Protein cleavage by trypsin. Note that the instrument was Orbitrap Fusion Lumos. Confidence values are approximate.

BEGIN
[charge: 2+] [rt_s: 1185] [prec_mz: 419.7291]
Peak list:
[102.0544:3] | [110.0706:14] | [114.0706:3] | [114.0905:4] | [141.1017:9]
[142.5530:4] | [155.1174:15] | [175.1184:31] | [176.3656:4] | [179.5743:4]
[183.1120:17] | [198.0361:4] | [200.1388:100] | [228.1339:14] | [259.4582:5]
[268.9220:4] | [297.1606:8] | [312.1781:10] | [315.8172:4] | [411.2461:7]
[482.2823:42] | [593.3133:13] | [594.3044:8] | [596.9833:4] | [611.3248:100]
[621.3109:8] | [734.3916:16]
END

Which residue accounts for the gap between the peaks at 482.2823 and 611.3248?
The separation is 129.0425, consistent with glutamate (E) at residue mass 129.0426.

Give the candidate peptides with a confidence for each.
NIEAVHR (prob. 99%)

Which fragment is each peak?
mz,ion
102.0544,E immonium
110.0706,H immonium
175.1184,y1
200.1388,a2
228.1339,b2
297.1606,y5-H2O++
312.1781,y2
411.2461,y3
482.2823,y4
593.3133,y5-H2O
594.3044,y5-NH3
611.3248,y5